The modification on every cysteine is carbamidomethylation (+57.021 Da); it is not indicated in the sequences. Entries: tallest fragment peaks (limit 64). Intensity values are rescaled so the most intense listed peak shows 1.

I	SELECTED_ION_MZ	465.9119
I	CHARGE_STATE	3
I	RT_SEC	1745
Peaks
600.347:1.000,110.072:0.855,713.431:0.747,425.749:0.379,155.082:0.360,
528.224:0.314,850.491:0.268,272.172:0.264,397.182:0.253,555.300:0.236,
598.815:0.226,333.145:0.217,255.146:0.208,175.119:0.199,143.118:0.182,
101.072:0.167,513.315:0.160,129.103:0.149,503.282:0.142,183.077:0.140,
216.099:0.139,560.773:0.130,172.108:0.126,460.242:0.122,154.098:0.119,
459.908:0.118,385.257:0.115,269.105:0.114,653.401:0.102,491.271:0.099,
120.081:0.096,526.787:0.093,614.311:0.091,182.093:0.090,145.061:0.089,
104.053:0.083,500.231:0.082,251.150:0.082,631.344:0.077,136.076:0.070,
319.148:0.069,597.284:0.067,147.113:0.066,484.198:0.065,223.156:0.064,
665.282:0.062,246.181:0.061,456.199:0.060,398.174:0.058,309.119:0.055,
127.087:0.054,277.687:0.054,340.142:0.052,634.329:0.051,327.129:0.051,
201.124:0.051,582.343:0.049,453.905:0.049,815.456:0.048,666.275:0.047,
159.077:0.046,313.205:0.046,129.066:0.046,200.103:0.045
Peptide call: QAAGAM(+15.99)HLSQLPR (prob. 99%)
Theoretical neutral mass: 1394.7089 Da; Mass error: +3.6 ppm; Explained intensity: 65%; Bond coverage: 9 of 12; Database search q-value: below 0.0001; Neutral mass: 1394.714 Da; Residues the ladder does not order: A3-M6
Fragment matches: 101.072 a1 | 104.053 Imm-M | 110.072 Imm-H | 129.066 int AG | 172.108 a2 | 175.119 y1 | 182.093 b2-H2O | 183.077 b2-NH3 | 200.103 b2 | 201.124 int LS | 216.099 int SQ | 223.156 int HL-CO | 251.150 int HL | 255.146 y2-NH3 | 272.172 y2 | 333.145 b7-H2O++ | 385.257 y3 | 425.749 y7++ | 459.908 parent-H2O+++ | 460.242 parent-H2O+++ 13C | 513.315 y4 | 528.224 b6-H2O | 582.343 y5-H2O | 598.815 y11++ | 600.347 y5 | 634.329 y12++ | 665.282 b7-H2O | 713.431 y6 | 850.491 y7

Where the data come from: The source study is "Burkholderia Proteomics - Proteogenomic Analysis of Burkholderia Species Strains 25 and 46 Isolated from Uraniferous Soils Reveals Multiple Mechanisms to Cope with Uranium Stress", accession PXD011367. This one is from Burkholderia sp. H5.7(2011). Experimental condition: strain: SRS-46; genome: SAMN08567954; material: cells; treatment: uranyl nitrate; dose: 1000 µM uranium; time: 1 day; medium: 4 M medium with 0.04% yeast extract. Proteolysis: trypsin. Recorded on Q Exactive.